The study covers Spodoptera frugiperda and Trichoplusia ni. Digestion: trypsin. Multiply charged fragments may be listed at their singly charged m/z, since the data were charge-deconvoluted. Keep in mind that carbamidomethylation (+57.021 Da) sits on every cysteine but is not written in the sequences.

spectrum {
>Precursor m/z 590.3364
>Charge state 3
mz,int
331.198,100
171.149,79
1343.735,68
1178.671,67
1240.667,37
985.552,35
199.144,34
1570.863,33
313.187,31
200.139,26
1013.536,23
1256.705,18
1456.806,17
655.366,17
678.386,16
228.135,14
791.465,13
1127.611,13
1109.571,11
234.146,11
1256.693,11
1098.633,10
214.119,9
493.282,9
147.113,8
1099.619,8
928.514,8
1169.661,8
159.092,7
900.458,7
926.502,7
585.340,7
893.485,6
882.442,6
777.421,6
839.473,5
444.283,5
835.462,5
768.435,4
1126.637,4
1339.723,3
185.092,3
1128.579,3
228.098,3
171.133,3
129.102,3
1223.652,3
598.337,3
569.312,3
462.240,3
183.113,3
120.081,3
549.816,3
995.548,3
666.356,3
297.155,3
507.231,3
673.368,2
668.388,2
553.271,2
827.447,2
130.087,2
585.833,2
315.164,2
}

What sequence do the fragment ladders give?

The 3+ precursor ion, m/z 590.3364, has neutral mass 1767.987 Da.

y-ion series, C-terminus onward, starting at 19.018 (water plus a proton):
y1 147.113: +128.095 = K
y2 234.146: +87.033 = S
y3 331.198: +97.052 = P
y4 444.283: +113.085 = L/I
y6 678.386: +234.103 = a gap consistent with A + Y, or F + S, or H + P
y7 791.465: +113.079 = L/I
y8 928.514: +137.049 = H
y9 985.552: +57.038 = G
y10 1098.633: +113.081 = L/I
y11 1169.661: +71.028 = A
y12 1256.705: +87.044 = S
y13 1343.735: +87.030 = S
y14 1456.806: +113.071 = L/I
y15 1570.863: +114.057 = N
The last y ion falls 198.13 short of MH+, which corresponds to a gap consistent with V + V

For the b series, read from the N-terminus and start from a proton (1.007):
b2 199.144: +198.137 = a gap consistent with V + V
b3 313.187: +114.043 = N
b(n) 1178.671: +865.484 = an unresolved gap

Given the precursor mass, the b ion at 1178.671 and the y ion at 678.386 break bonds that are 87.06 apart: S
Given the precursor mass, the b ion at 1178.671 and the y ion at 444.283 break bonds that are 147.05 apart: F

Sequence with mass gaps: {198.137}NLSSALGHLSFLPSK. L = Leu or Ile.

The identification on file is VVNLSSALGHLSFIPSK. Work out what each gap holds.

The gap of 198.137 is VV, calculated 198.137.
The peptide's calculated mass is 1767.988 Da.

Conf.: very high
Annotated peaks:
| m/z | ion |
|---|---|
| 147.113 | y(1)+ |
| 234.146 | y(2)+ |
| 331.198 | y(3)+ |
| 444.283 | y(4)+ |
| 678.386 | y(6)+ |
| 791.465 | y(7)+ |
| 928.514 | y(8)+ |
| 985.552 | y(9)+ |
| 493.282 | y(9)++ |
| 1098.633 | y(10)+ |
| 549.816 | y(10)++ |
| 1169.661 | y(11)+ |
| 585.340 | y(11)++ |
| 1256.705 | y(12)+ |
| 1343.735 | y(13)+ |
| 1456.806 | y(14)+ |
| 1570.863 | y(15)+ |
| 835.462 | y(16)++ |
| 199.144 | b(2)+ |
| 313.187 | b(3)+ |
| 1178.671 | b(12)+ |
| 768.435 | b(15)++ |
| 129.102 | y(1)-H2O+ |
| 130.087 | y(1)-NH3+ |
| 777.421 | y(15)-NH3++ |
| 171.149 | a(2)+ |
| 185.092 | int. PS |
| 200.139 | int. NL-CO |
| 214.119 | int. VN |
| 228.135 | int. NL |
| 297.155 | int. NLS-H2O |
| 315.164 | int. NLS |
| 120.081 | imm(F) |